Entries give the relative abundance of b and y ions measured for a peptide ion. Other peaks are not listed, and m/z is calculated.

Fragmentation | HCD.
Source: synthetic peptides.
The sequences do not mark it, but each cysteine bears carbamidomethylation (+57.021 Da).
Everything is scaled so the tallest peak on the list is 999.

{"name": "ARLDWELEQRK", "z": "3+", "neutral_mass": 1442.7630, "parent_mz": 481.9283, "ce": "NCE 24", "ions": [[147.113, 69, "y1"], [216.140, 169, "y3++"], [228.146, 34, "b2"], [280.661, 127, "y4++"], [303.214, 61, "y2"], [321.672, 165, "b5++"], [337.203, 999, "y5++"], [341.230, 18, "b3"], [386.193, 252, "b6++"], [401.725, 127, "y6++"], [431.272, 481, "y3"], [442.735, 77, "b7++"], [456.257, 719, "b4"], [494.764, 687, "y7++"], [507.256, 33, "b8++"], [552.278, 16, "y8++"], [560.315, 967, "y4"], [608.820, 93, "y9++"], [642.336, 661, "b5"], [649.336, 153, "b10++"], [673.399, 738, "y5"], [771.378, 978, "b6"], [802.442, 78, "y6"], [884.462, 124, "b7"], [1013.505, 75, "b8"]]}

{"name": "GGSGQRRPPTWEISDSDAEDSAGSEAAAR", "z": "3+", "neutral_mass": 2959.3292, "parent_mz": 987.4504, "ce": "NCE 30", "ions": [[175.119, 101, "y1"], [317.193, 60, "y3"], [350.186, 42, "b7++"], [388.230, 112, "y4"], [543.263, 84, "b6"], [655.323, 84, "b12++"], [661.326, 60, "y7"], [699.365, 95, "b7"], [732.363, 58, "y8"], [812.895, 999, "b15++"], [819.396, 416, "y9"], [913.924, 639, "b17++"], [934.422, 140, "y10"], [949.443, 74, "b18++"], [1013.964, 90, "b19++"], [1063.465, 51, "y11"], [1071.478, 333, "b20++"], [1131.493, 124, "y22++"], [1134.502, 342, "y12"], [1287.060, 67, "b25++"], [1336.561, 250, "y14"], [1393.616, 69, "b28++"]]}

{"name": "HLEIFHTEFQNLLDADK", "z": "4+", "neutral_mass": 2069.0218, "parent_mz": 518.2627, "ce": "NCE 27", "ions": [[147.113, 124, "y1"], [251.150, 129, "b2"], [262.140, 123, "y2"], [333.177, 150, "y3"], [448.204, 710, "y4"], [504.251, 287, "b8++"], [561.288, 951, "y5"], [577.785, 449, "b9++"], [641.814, 749, "b10++"], [674.372, 114, "y6"], [698.836, 999, "b11++"], [755.378, 112, "b12++"], [788.415, 50, "y7"]]}

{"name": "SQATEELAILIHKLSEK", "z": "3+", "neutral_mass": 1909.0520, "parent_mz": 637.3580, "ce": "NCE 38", "ions": [[147.113, 196, "y1"], [216.098, 999, "b2"], [276.155, 44, "y2"], [287.135, 181, "b3"], [363.187, 214, "y3"], [371.216, 68, "y6++"], [388.183, 20, "b4"], [427.758, 46, "y7++"], [476.271, 258, "y4"], [484.300, 61, "y8++"], [540.842, 63, "y9++"], [576.361, 92, "y10++"], [604.366, 367, "y5"], [632.903, 82, "y11++"], [697.424, 60, "y12++"], [741.425, 549, "y6"], [761.946, 55, "y13++"], [812.469, 37, "y14++"], [847.988, 38, "y15++"], [854.509, 387, "y7"], [967.594, 497, "y8"], [1080.678, 240, "y9"], [1151.715, 301, "y10"], [1264.799, 98, "y11"], [1393.841, 47, "y12"]]}

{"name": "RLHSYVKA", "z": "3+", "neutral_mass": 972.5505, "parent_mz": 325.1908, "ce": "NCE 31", "ions": [[204.129, 646, "b3++"], [218.150, 540, "y2"], [247.645, 603, "b4++"], [270.192, 999, "b2"], [317.218, 125, "y3"], [329.177, 142, "b5++"], [407.251, 714, "b3"], [494.283, 949, "b4"], [657.347, 463, "b5"]]}

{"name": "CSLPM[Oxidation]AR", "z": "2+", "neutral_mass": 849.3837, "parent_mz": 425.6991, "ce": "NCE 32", "ions": [[175.119, 84, "y1"], [245.626, 249, "y4++"], [246.156, 53, "y2"], [248.070, 358, "b2"], [302.168, 28, "y5++"], [361.154, 96, "b3"], [393.191, 50, "y3"], [490.244, 999, "y4"], [603.328, 240, "y5"], [690.360, 178, "y6"]]}

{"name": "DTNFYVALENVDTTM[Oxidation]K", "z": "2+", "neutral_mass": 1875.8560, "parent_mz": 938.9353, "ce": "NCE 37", "ions": [[147.113, 87, "y1"], [217.082, 374, "b2"], [294.148, 285, "y2"], [331.125, 999, "b3"], [395.196, 234, "y3"], [478.193, 654, "b4"], [496.244, 351, "y4"], [611.271, 289, "y5"], [641.257, 97, "b5"], [710.339, 118, "y6"], [740.325, 51, "b6"], [811.362, 18, "b7"], [824.382, 180, "y7"], [953.424, 144, "y8"], [1066.509, 117, "y9"], [1137.546, 220, "y10"], [1236.614, 96, "y11"], [1399.677, 59, "y12"]]}

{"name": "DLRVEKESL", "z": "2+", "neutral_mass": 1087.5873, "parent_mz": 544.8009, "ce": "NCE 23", "ions": [[132.102, 30, "y1"], [219.134, 157, "y2"], [348.177, 38, "y3"], [385.219, 22, "b3"], [430.745, 18, "y7++"], [435.738, 188, "b7++"], [476.271, 35, "y4"], [479.254, 309, "b8++"], [484.288, 21, "b4"], [487.287, 999, "y8++"], [613.330, 92, "b5"], [704.383, 27, "y6"], [741.425, 148, "b6"], [870.468, 180, "b7"]]}

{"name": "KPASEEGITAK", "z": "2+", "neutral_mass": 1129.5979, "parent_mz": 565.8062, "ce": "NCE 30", "ions": [[147.113, 999, "y1"], [218.150, 344, "y2"], [319.198, 400, "y3"], [457.235, 151, "b9++"], [513.267, 124, "b5"], [812.415, 465, "b8"], [913.463, 273, "b9"], [984.500, 467, "b10"]]}

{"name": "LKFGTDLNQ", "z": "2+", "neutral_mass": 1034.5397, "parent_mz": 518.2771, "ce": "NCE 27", "ions": [[147.076, 999, "y1"], [242.186, 562, "b2"], [261.119, 433, "y2"], [331.679, 10, "b6++"], [374.203, 65, "y3"], [388.221, 18, "b7++"], [389.255, 121, "b3"], [445.243, 77, "b8++"], [489.230, 77, "y4"], [547.324, 88, "b5"], [590.278, 23, "y5"], [647.299, 46, "y6"], [662.351, 345, "b6"], [775.435, 476, "b7"], [794.368, 506, "y7"], [889.478, 706, "b8"], [922.463, 201, "y8"]]}

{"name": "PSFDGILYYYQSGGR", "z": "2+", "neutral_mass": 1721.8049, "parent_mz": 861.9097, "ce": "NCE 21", "ions": [[175.119, 79, "y1"], [185.092, 259, "b2"], [289.162, 94, "y3"], [332.160, 294, "b3"], [376.194, 162, "y4"], [447.187, 999, "b4"], [504.209, 90, "b5"], [504.252, 126, "y5"], [617.293, 502, "b6"], [667.316, 364, "y6"], [696.333, 56, "y12++"], [730.377, 397, "b7"], [769.867, 831, "y13++"], [813.383, 150, "y14++"], [830.379, 760, "y7"], [893.440, 245, "b8"], [993.442, 924, "y8"], [1056.504, 116, "b9"], [1106.526, 963, "y9"], [1219.611, 242, "y10"], [1276.632, 689, "y11"], [1347.626, 48, "b11"], [1391.659, 483, "y12"], [1434.658, 30, "b12"], [1538.727, 101, "y13"], [1625.759, 72, "y14"]]}

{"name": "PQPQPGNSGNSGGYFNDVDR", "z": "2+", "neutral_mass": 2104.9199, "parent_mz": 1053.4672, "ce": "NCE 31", "ions": [[175.119, 92, "y1"], [226.119, 648, "b2"], [290.146, 24, "y2"], [323.171, 20, "b3"], [389.214, 99, "y3"], [451.230, 72, "b4"], [504.241, 31, "y4"], [548.283, 6, "b5"], [618.284, 40, "y5"], [719.347, 4, "b7"], [765.353, 57, "y6"], [779.829, 6, "y15++"], [828.356, 999, "y16++"], [892.385, 15, "y17++"], [928.416, 28, "y7"], [940.912, 337, "y18++"], [985.437, 45, "y8"], [1042.459, 83, "y9"], [1129.491, 88, "y10"], [1243.534, 35, "y11"], [1300.555, 87, "y12"], [1387.587, 97, "y13"], [1501.630, 37, "y14"], [1558.652, 50, "y15"], [1655.704, 559, "y16"], [1880.816, 125, "y18"]]}